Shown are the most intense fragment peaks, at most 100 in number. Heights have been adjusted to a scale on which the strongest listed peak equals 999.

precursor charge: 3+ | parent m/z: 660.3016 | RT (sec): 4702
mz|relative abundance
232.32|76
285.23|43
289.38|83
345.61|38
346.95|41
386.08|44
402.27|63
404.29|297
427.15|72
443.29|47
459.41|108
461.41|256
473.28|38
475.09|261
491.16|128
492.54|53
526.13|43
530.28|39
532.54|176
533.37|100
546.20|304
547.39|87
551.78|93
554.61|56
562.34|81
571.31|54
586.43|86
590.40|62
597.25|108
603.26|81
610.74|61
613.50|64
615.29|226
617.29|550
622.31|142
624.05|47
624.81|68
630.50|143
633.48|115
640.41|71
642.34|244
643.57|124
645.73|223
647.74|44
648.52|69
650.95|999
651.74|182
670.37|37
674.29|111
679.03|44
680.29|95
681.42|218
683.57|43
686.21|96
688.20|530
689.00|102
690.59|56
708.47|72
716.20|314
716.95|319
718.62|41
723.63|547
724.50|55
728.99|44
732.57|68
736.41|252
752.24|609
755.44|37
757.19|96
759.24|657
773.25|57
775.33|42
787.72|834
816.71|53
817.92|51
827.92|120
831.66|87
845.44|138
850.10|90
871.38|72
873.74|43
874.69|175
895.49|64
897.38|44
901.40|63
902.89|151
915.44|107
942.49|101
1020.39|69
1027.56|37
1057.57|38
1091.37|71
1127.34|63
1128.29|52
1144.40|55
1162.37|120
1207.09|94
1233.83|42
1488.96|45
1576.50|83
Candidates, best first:
  GGDSGAAAAAAAADGEGGYGGLGR: 99%
Modifications: none
Mass error: +2.7 ppm
Backbone bonds with an ion: 12 of 23
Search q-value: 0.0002
Source protein: Major ampullate spidroin 3B variant 3 (MaSp3B3, A0A8X6WIM3)
Protein positions: 1454-1477
Protein's organism: Trichonephila clavipes
Fragment assignments:
  232.32 y2
  402.27 y4
  459.41 y5
  590.40 y13 2+
  622.31 y6
  650.95 b17 2+
  670.37 b18-H2O 2+
  723.63 y17-H2O 2+
  732.57 y17 2+
  736.41 y8
  752.24 b19-H2O 2+
  871.38 b12
  874.69 b22 2+
  902.89 b23 2+
  942.49 b13
  1057.57 b14

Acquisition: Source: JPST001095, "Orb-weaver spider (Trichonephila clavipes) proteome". The origin of the sample is Trichonephila clavipes. Digested with trypsin. The instrument was LTQ Orbitrap. Fragment m/z values are accurate only to about 0.5.